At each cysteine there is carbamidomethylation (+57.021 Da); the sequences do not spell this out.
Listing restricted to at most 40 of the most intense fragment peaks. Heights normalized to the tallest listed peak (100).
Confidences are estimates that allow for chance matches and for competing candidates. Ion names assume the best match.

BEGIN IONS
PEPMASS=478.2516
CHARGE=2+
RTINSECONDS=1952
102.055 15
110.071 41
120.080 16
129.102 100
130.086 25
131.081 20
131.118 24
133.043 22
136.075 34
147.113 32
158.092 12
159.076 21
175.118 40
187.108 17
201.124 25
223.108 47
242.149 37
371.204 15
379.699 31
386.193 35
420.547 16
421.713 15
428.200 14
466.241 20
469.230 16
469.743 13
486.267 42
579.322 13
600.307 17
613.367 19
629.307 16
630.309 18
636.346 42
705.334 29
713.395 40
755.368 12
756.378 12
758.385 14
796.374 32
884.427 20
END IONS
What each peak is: 175.12 = y1, 158.09 = y1-NH3, 469.74 = precursor-NH3++, 102.06 = E immonium, 120.08 = F immonium
Candidate: FKSFEAAR
Match confidence: 55%
Other possibilities: none of these (confidence 45%)
Probably mixed in: GTCGIQYR, 2+, precursor 477.72. Ions: 159.08 = b2, 466.24 = y3, 579.32 = y4, 636.35 = y5, 796.37 = y6

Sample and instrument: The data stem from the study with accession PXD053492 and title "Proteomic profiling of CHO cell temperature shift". Sampled organism(s): Cricetulus griseus. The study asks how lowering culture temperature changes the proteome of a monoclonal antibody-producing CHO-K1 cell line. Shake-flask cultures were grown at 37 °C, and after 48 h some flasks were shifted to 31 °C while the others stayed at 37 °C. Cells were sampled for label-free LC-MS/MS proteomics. Sample details: strain: CHO-K1 (monoclonal antibody producing); material: cells; medium: SFM-II; treatment: 37 °C (no shift). Digestion was done with trypsin. MS2 spectra: HCD, acquired on Orbitrap Eclipse.